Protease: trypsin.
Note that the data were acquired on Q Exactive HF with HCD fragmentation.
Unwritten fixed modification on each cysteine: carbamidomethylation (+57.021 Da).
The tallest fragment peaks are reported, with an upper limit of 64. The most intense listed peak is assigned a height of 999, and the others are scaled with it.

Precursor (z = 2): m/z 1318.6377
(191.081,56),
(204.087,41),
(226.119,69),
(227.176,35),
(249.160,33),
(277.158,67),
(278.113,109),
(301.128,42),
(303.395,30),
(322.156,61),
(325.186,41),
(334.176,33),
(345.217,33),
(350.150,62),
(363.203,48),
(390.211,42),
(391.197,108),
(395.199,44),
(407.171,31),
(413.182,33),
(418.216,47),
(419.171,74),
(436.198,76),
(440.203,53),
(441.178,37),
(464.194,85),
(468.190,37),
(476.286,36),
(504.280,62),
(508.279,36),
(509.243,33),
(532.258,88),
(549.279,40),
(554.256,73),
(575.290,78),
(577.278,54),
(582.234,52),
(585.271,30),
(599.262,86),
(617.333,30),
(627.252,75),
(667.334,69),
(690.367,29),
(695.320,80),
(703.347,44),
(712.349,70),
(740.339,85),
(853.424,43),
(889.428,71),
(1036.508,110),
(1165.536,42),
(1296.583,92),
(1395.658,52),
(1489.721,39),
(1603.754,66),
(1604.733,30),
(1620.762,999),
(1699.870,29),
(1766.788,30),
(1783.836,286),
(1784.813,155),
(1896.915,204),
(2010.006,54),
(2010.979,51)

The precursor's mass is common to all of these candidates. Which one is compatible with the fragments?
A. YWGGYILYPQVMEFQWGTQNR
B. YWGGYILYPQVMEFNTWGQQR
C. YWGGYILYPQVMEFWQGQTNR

It is C, YWGGYILYPQVMEFWQGQTNR.

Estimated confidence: secure, 99%
Fragment assignments: 1620.762 (y13) | 1783.836 (y14) | 1896.915 (y15) | 1036.508 (y8) | 278.113 (int. GGY) | 391.197 (int. GGYI) | 1296.583 (y10) | 599.262 (a5) | 740.339 (b6) | 464.194 (b4) | 575.290 (y5) | 436.198 (a4) | 627.252 (b5) | 889.428 (y7) | 712.349 (a6) | 226.119 (int. PQ) | 277.158 (int. YI) | 1603.754 (y13-NH3) | 350.150 (b2) | 322.156 (a2) | 2010.006 (y16) | 1395.658 (y11) | 703.347 (y6) | 853.424 (b7) | 301.128 (int. WGG) | 390.211 (y3) | 1165.536 (y9) | 325.186 (int. PQV) | 227.176 (int. IL) | 249.160 (int. YI-CO) | 334.176 (int. GYI) | 407.171 (b3) | 585.271 (int. PQVME) | 1766.788 (y14-NH3)